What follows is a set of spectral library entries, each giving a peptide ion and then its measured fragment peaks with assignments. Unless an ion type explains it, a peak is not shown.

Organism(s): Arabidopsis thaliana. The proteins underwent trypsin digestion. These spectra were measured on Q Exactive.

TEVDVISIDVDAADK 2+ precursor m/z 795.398
386.2059 15 y4-H2O
445.1916 37 b4
519.2391 9 y5
526.2462 10 b5-H2O
618.3105 18 y6
733.3385 32 y7
846.4203 20 y8
933.4607 100 y9
1046.5446 87 y10
1145.6010 15 y11
1260.6384 53 y12
1359.7087 40 y13
ID confidence: confident, 99%

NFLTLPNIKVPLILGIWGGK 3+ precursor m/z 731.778
375.2018 13 b3
447.2361 17 y4
453.2831 11 internal PNIK
527.3220 5 y10++
552.3523 14 internal PNIKV
571.3245 3 b5-H2O
607.4184 5 internal PLILGI
617.3402 15 y6
802.9981 52 y15++
843.5167 11 y8
859.5387 11 y16++
910.0635 17 y17++
956.5849 5 y9
966.6049 34 y18++
1053.6447 100 y10
1152.7111 28 y11
1280.8038 28 y12
1393.8945 8 y13
1604.9915 17 y15
ID confidence: confident, 99%

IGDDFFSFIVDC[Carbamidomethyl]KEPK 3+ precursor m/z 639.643
495.2633 9 internal FSFI
611.8105 18 y10++
661.3347 19 y5
685.3447 13 y11++
764.3188 11 b7-H2O
776.3642 22 y6
875.4300 61 y7
902.4100 48 y15++
988.5159 28 y8
1135.5660 18 y9
1222.6104 100 y10
1369.6865 53 y11
ID confidence: confident, 99%